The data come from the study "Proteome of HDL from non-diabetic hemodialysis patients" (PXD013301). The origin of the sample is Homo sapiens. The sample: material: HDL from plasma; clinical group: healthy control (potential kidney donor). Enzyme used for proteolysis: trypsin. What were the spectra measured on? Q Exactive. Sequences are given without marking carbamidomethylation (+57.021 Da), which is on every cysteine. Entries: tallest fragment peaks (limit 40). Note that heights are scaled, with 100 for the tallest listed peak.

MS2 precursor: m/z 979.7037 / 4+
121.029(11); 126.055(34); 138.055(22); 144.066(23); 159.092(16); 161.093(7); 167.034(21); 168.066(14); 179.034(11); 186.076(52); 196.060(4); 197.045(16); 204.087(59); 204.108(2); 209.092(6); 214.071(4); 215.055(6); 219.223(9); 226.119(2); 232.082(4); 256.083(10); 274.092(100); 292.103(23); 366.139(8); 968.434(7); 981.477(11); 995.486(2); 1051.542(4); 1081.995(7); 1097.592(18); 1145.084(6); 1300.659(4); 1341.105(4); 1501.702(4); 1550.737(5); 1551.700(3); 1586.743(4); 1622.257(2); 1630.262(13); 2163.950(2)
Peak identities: no ion series assigned
Ranked matches: not identified